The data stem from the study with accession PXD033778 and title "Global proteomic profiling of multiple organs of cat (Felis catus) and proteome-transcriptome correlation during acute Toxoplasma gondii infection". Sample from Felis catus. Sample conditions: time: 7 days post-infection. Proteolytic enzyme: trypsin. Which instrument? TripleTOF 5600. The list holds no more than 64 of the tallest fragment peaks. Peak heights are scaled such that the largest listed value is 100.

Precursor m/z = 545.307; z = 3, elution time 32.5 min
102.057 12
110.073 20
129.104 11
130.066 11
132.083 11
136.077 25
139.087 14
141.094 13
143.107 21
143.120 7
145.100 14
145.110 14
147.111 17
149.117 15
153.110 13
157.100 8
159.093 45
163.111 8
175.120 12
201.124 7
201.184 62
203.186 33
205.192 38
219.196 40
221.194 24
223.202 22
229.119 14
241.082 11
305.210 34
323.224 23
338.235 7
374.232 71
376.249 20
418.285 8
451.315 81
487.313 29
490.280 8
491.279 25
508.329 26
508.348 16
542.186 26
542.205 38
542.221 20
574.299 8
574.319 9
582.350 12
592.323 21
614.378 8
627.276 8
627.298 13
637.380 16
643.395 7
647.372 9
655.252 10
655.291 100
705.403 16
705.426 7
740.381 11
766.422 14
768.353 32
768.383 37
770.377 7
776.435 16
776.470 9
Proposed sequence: [+304.2054]-ADTLAFEMK[+304.2054] (0.90)
Modifications: an iTRAQ 8-plex tag on the N-terminus and an iTRAQ 8-plex tag on K9; Molecular formula: C59[13C]14H120N16[15N]2O21S; Matched intensity: 17%; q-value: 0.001; From protein: Calponin-homology (CH) domain-containing protein (HOOK1, A0ABI7ZNE3); Organism: Felis catus; Order not fixed by the main ion series: F6-E7
Matched peaks:
305.210: tag ion
376.249: b(1)
451.315: y(1)
491.279: b(2)
574.319: b(3)-H2O
582.350: y(2)
592.323: b(3)
705.403: b(4)
776.435: b(5)